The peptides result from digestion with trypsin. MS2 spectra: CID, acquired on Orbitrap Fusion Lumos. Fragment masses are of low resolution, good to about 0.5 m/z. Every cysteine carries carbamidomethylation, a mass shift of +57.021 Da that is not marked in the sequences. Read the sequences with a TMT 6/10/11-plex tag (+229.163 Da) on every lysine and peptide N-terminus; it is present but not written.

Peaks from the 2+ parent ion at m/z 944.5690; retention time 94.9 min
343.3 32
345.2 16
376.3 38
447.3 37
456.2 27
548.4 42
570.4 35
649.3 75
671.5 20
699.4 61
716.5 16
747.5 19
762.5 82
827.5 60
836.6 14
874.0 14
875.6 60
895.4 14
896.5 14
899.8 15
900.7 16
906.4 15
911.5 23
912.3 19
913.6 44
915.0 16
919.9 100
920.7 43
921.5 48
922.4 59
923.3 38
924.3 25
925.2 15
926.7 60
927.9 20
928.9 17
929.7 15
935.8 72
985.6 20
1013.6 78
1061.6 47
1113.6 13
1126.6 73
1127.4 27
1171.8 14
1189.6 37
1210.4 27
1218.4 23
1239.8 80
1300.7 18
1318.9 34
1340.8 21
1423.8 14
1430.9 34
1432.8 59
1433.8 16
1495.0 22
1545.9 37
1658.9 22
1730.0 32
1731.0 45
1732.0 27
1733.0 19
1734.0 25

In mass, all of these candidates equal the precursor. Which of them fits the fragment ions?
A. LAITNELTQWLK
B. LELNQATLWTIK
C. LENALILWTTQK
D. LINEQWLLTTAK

Best fit: D
b and y ion matches: 3 for A, 7 for B, 3 for C and 21 for D.

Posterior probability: 0.99
Explained peaks: 343.3 -> b_1, 376.3 -> y_1, 447.3 -> y_2, 456.2 -> b_2, 548.4 -> y_3, 570.4 -> b_3, 649.3 -> y_4, 699.4 -> b_4, 762.5 -> y_5, 827.5 -> b_5, 875.6 -> y_6, 935.8 -> p-H2O 2+, 985.6 -> a_6, 1013.6 -> b_6, 1061.6 -> y_7, 1126.6 -> b_7, 1127.4 -> b_7 iso1, 1171.8 -> y_8-H2O, 1189.6 -> y_8, 1239.8 -> b_8, 1300.7 -> y_9-H2O, 1318.9 -> y_9, 1340.8 -> b_9, 1423.8 -> b_10-H2O, 1432.8 -> y_10, 1433.8 -> y_10 iso1, 1545.9 -> y_11